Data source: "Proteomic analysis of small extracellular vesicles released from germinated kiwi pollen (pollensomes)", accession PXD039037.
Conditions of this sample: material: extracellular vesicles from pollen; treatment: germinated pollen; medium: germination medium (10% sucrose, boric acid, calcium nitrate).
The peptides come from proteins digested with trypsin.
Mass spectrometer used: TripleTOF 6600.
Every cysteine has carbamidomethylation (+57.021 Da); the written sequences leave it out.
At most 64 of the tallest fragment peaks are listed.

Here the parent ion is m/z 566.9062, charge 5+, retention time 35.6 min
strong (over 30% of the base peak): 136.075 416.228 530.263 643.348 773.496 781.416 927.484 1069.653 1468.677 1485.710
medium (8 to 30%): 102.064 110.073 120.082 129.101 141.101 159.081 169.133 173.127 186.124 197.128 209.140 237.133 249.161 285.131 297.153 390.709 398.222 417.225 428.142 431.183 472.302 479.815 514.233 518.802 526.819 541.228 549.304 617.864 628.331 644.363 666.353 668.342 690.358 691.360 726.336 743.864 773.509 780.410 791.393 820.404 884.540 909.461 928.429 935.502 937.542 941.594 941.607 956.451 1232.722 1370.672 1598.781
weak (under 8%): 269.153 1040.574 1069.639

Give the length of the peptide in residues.
Residues: 25.

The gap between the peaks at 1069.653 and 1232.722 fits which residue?
Between the peaks lies a gap of 163.069, matching tyrosine (Y), for which the residue mass is 163.063.

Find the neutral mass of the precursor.
2829.495 Da, which is the difference m/z − 1.00728 multiplied by 5.

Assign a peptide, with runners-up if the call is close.
HVIKPVVPAQYLDDNTIFHLNPSGR, probability 99%

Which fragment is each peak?
imm(H)	110.073
imm(F)	120.082
imm(Y)	136.075
int(PV-CO)	169.133
int(PV)	197.128
a2+	209.140
b2+	237.133
y7++	390.709
y4-H2O+	398.222
y4+	416.228
b10-NH3++	526.819
y5+	530.263
y11++	628.331
y6+	643.348
b7+	773.509
y7+	780.410
y14-NH3++	791.393
y8-H2O+	909.461
y8+	927.484
b9+	941.594
y9+	1040.574
b10+	1069.653
b11+	1232.722
y12+	1370.672
y13-NH3+	1468.677
y13+	1485.710
y14+	1598.781

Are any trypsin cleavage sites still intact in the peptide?
The peptide contains none.

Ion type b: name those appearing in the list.
b2, b7, b9, b10 and b11.

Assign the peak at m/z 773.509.
The signal at m/z 773.509 is annotated b7+: the first 7 residues (HVIKPVV), charge 1+.

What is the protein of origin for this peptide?
S-adenosylmethionine synthase 1 (SAM1, P50301), residues 213 to 237 (other genes whose proteins hold it: 1).